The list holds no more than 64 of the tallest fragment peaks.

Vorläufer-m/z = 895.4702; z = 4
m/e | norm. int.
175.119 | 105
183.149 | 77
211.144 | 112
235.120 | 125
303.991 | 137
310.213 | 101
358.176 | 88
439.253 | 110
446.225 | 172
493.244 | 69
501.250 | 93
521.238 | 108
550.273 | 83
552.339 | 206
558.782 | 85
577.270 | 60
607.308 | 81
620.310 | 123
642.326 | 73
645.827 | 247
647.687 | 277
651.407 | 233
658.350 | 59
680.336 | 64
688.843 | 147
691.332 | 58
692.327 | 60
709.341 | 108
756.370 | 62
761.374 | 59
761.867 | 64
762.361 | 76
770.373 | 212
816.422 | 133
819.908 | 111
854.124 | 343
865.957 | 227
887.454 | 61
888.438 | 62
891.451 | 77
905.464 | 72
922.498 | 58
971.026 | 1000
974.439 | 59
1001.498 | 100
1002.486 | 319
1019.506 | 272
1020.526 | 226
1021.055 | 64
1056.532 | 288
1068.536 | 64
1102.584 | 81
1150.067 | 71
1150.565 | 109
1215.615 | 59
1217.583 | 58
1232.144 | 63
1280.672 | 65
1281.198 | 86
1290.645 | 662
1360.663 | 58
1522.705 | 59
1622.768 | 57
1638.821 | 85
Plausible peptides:
#1 QC(+57.02)LVAHPVNPPYYVPLVELVPHPETAPATVDR (confidence 0.99)
PTMs: carbamidomethylation on C2
Calculated mass: 3577.8392 Da
Precursor mass error: +3.5 ppm
Intensity explained: 80%
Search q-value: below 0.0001
Protein: Lambda-crystallin homolog (CRYL1, Q8SPX7)
Precursor neutral mass: 3577.852 Da
Matched peaks:
175.119	y1
183.149	internal-PL-CO
211.144	internal-PL
235.120	internal-HP
310.213	internal-VPL
358.176	internal-PPY
439.253	internal-PLVE
501.250	b4
521.238	internal-PPYY
550.273	b10-NH3++
552.339	internal-PLVEL
558.782	b10++
607.308	b11++
620.310	internal-PPYYV
645.827	y12++
647.687	y18+++
651.407	internal-PLVELV
658.350	y6
680.336	b12-NH3++
688.843	b12++
691.332	b6-H2O
692.327	b6-NH3
709.341	b6
761.374	b13-H2O++
761.867	b13-NH3++
770.373	b13++
816.422	y15++
819.908	b14++
854.124	y23+++
865.957	y16++
887.454	b8-H2O
888.438	b8-NH3
905.464	b8
922.498	y17++
971.026	y18++
1001.498	b9-H2O
1002.486	b9-NH3
1019.506	b9
1056.532	y10
1232.144	y22++
1280.672	y23++
1290.645	y12
1522.705	b13-NH3
1638.821	b14

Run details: This sample is of Bos taurus origin. The study asks how a high versus moderate plane of nutrition from 2 to 12 weeks of age affects the proteome of the hypothalamic arcuate nucleus in dairy bull calves, in the context of earlier reproductive development. Arcuate nucleus tissue was collected at 12 weeks of age from calves in both diet groups and analysed by label-free proteomics, alongside miRNA and mRNA sequencing. Tissue homogenised with beads, protein extracted and digested with the PreOmics iST kit; peptides in 3% acetonitrile/0.1% formic acid analysed by label-free nanoLC-MS/MS on an M-Class UPLC coupled to a Q Exactive HF-X; MaxQuant/Andromeda search. Enzymatic digestion was performed using trypsin. Tandem mass spectra were obtained by HCD.